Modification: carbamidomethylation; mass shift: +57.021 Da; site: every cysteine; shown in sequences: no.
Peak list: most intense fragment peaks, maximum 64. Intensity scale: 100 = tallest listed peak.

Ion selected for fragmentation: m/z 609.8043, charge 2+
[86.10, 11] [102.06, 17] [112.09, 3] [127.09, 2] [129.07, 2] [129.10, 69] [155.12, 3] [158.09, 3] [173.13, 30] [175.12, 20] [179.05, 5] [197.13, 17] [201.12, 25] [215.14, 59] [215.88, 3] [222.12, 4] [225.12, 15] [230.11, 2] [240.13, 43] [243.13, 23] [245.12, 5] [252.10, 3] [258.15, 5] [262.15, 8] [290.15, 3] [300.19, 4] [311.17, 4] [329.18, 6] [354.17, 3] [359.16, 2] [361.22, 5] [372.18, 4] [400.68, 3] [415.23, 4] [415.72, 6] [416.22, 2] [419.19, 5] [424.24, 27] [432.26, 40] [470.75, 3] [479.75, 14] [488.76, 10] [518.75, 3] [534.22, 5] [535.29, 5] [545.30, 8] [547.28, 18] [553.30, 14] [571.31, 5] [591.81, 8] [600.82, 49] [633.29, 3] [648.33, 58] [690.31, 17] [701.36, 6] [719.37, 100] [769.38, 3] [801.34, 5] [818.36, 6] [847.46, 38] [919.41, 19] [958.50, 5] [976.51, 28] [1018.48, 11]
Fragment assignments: 175.12 y1+ | 290.15 y2+ | 419.19 y3+ | 534.22 y4+ | 633.29 y5+ | 690.31 y6+ | 818.36 y7+ | 919.41 y8+ | 1018.48 y9+ | 201.12 b2+ | 300.19 b3+ | 158.09 y1-NH3+ | 801.34 y7-NH3+ | 400.68 y7-H2O++ | 173.13 a2+ | 86.10 immonium L/I | 102.06 immonium E | 112.09 immonium R-NH3
Assignment: SIVTQGVDEDR (99%)
Theoretical neutral mass: 1217.5888 Da | Bonds covered: 9 of 10 | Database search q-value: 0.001 | Protein's organism: Methanococcus maripaludis | Measured neutral mass: 1217.594 Da | Termini: one end was not made by the enzyme

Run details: The material is from Methanococcus maripaludis. Sample details: strain: JJ (DSM 2067); genome: CP026606; material: cells; medium: McSe medium. Peptides were produced with trypsin as the protease. The peptide ions were fragmented by HCD; the mass spectrometer was Q Exactive.